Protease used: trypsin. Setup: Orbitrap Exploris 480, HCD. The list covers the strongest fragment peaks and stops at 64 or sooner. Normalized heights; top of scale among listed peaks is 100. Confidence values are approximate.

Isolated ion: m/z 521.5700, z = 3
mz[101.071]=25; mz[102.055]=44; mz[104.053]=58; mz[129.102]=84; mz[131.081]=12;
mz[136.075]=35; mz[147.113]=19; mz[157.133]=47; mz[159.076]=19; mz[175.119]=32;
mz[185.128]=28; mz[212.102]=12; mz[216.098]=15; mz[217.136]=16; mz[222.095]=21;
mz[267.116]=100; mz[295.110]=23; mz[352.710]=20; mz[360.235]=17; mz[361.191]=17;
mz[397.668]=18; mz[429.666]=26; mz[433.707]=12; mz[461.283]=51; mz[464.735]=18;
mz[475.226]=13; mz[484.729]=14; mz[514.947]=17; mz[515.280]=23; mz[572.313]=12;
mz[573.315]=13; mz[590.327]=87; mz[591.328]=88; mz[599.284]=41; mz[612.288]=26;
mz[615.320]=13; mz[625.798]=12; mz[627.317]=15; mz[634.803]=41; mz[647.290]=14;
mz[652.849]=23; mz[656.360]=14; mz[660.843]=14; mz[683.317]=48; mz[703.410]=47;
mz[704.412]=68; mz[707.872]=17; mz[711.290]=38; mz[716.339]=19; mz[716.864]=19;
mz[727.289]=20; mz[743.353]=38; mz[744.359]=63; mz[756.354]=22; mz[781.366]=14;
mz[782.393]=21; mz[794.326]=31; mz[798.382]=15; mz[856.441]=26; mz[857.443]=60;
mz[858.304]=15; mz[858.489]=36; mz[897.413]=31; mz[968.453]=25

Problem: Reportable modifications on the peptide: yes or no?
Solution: None.

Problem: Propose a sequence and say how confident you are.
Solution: MYAGTAADVAHENGR (99%)

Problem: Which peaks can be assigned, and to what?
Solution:
- 102.055: imm(E)
- 104.053: imm(M)
- 136.075: imm(Y)
- 175.119: y1
- 267.116: a2
- 295.110: b2
- 475.226: y4
- 484.729: y9^2
- 599.284: y12^2
- 612.288: y5
- 625.798: y13-18^2
- 634.803: y13^2
- 683.317: y6
- 716.339: y14^2
- 782.393: y7
- 897.413: y8
- 968.453: y9
Further peaks fit a co-eluting peptide: KQVEEEIIETGKR/3 at m/z 520.28, with y3 360.235, y4 461.283, y5 590.327, y6 703.410, b6 743.353, b7 856.441